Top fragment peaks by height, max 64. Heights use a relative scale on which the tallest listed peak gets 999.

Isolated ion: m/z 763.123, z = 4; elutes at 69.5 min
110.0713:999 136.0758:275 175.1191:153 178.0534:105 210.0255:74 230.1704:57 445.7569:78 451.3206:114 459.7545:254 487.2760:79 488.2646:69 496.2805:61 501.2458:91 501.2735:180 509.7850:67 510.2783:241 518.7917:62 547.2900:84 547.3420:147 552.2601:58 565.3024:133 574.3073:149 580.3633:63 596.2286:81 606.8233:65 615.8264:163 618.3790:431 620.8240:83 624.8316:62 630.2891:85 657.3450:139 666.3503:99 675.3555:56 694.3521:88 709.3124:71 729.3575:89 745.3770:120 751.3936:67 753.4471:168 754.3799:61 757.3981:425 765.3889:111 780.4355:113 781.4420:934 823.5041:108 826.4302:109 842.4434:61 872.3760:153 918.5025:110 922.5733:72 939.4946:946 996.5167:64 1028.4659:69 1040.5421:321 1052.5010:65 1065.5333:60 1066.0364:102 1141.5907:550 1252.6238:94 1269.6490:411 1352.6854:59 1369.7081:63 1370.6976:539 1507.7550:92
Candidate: [TMTpro]-HQGSELHFPSVQPSDAGVYIC[Carbamidomethyl]TC[Carbamidomethyl]R 90%
Mods: a TMTpro tag on the N-terminus, carbamidomethylation on C21 and carbamidomethylation on C23
Formula: C125[13C]7H202N36[15N]2O41S2
Calculated monoisotopic mass: 3048.4507 Da
Intensity explained: 27%
Backbone bonds with an ion: 8 of 23
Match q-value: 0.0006
Source protein: Basement membrane-specific heparan sulfate proteoglycan core protein (Hspg2, Q05793)
Observed mass: 3048.463 Da
Residues whose order the peaks leave open: H1-H7, P9-Q12, P13-A16, G17-V18, C21-C23
Peaks accounted for: 175.12 = y(1), 596.23 = y(4), 709.31 = y(5), 872.38 = y(6), 1028.47 = y(8), 547.29 = b(7)++, 620.82 = b(8)++, 826.43 = b(12)++, 939.49 = b(6)-NH3, 110.07 = imm. H, 136.08 = imm. Y
Probably mixed in: [TMTpro]-LEAYHTQTTPLVEYYR/3 at m/z 763.40, with 501.25 = y(3), 547.34 = b(2), 618.38 = b(3), 630.29 = y(4), 729.36 = y(5), 781.44 = b(4), 842.44 = y(6), 918.50 = b(5), 1040.54 = y(8), 1141.59 = y(9), 1269.65 = y(10), 1370.70 = y(11), 1507.76 = y(12)

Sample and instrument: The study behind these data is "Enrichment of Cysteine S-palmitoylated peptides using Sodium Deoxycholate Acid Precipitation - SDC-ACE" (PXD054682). Species in the dataset: Acyrthosiphon pisum and Mus musculus. Sample conditions: material: tissue membrane protein fraction (pooled TMT mix of six tissues); tmt channels: kidney, heart, brain, liver, brown adipose tissue, white adipose tissue (2 replicates each), tissue mixture; extract: SDC-ACE enriched de-palmitoylated peptides; method: TMTpro labelling, high pH RP fractionation, Orbitrap Exploris 480, HCD; fraction: high pH fraction 04. Proteins were digested with trypsin. Dissociation method: HCD.